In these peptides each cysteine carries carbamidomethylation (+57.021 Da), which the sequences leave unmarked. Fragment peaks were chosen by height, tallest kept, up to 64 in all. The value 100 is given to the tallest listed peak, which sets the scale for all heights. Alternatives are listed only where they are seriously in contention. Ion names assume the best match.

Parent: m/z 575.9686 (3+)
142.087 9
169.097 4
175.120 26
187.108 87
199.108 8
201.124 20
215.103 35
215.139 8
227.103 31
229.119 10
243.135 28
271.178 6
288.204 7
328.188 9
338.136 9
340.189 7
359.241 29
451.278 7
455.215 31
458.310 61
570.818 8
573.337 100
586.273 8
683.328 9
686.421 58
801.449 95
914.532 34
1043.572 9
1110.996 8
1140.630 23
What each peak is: y1 +R 175.120, y2 +L 288.204, y3 +A 359.241, y4 +V 458.310, y5 +D 573.337, y6 +L 686.421, y7 +D 801.449, y8 +I 914.532, y9 +E 1043.572, y10 +P 1140.630, y10^2 570.818, b2 +DV 215.103, b3 +L 328.188, b5 +EE 586.273, b6 +P 683.328, y2-NH3 271.178, a2 187.108, internal EP-CO 199.108, internal ID-CO 201.124, internal LE-CO 215.139, internal EP 227.103, internal ID 229.119, internal LE 243.135, internal PEI 340.189, internal PEID 455.215
Call: DVLEEPEIDLDVALR
Confidence: 99%
Competing matches: n/a
Elemental formula: C75H124N18O28
Calculated monoisotopic mass: 1724.8832 Da
Precursor error: +0.4 ppm
Intensity explained: 95%
Backbone bonds with an ion: 12 of 14
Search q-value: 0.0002
Protein: Titin (Ttn, A2ASS6)
Precursor neutral mass: 1724.884 Da
Order not fixed by the main ion series: D1-V2

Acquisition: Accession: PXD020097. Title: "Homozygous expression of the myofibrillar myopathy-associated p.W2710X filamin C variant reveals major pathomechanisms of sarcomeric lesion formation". The sample was taken from Mus musculus. Recorded for this sample: material: soleus muscle fiber sarcoplasm, laser-microdissected; extract: tryptic digest. Proteins were cut into peptides with trypsin. The instrument was Q Exactive.